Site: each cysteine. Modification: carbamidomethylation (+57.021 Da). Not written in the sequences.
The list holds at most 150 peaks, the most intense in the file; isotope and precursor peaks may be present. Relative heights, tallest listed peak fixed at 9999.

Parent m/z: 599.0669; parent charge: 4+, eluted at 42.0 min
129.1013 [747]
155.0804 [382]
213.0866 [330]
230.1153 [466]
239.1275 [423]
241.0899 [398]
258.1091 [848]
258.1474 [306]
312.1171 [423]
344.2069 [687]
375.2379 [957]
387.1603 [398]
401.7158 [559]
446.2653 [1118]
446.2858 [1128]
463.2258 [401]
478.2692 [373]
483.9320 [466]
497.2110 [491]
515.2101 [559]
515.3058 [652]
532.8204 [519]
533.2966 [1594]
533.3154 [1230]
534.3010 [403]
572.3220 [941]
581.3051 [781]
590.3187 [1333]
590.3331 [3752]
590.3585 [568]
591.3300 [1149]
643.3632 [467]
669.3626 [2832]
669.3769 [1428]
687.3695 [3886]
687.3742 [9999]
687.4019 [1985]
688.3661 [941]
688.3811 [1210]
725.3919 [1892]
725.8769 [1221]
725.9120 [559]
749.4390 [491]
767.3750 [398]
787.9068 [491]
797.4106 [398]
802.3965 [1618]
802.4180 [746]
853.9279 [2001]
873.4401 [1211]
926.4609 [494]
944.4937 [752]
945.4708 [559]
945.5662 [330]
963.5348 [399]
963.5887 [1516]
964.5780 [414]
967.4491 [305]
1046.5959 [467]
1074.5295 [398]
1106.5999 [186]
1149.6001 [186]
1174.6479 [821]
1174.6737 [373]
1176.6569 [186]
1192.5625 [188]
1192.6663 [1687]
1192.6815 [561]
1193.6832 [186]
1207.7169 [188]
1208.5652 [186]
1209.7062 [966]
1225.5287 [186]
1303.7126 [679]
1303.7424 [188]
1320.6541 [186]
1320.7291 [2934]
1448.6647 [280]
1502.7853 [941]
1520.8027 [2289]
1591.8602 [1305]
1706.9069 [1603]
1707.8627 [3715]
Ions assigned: y3 (375.2379), y4 (446.2653), y5 (533.2966), y6 (590.3187), y7 (687.3742), y8 (802.3965), y9 (873.4401), y10 (944.4937), b6 (749.4390), b10 (1192.6663), b11 (1320.7291), b12^2 (725.3919), b12^3 (483.9320), b13 (1520.8027), b14 (1591.8602), b15^2 (853.9279), y5-H2O^2 (258.1474), y6-H2O (572.3220), y7-H2O (669.3626), y10-H2O (926.4609), b8-H2O (945.5662), b9-H2O (1046.5959), b10-H2O (1174.6479), b11-NH3 (1303.7126), b13-H2O (1502.7853), b14-NH3^2 (787.9068), PG internal (155.0804), DP internal (213.0866), TQ internal (230.1153), QE internal (258.1091), y5 iso1 (534.3010), y7 iso1 (688.3811)
Suggested sequence: IKQLEHTITQQEAADPGSATVR
Confidence: 0.99
Could also be: -
Mods: none
Molecular formula: C101H169N31O36
Precursor error: +1.6 ppm
Intensity explained: 52%
Bonds covered: 11 of 21
Protein match: S-syntaxin (D915_005119, A0A4E0R5H0)
Location: 100-121
Measured neutral mass: 2392.238 Da
Residues the ladder does not order: I1-H6, T7-Q10, T20-R22

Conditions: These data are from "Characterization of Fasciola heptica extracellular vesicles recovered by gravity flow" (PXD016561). Sample source (organism): Fasciola hepatica. The sample: material: extracellular vesicles from excretory-secretory products; time: adult stage, 5 h culture; extract: gravity flow dialysis isolation. Proteins were subjected to digestion with trypsin.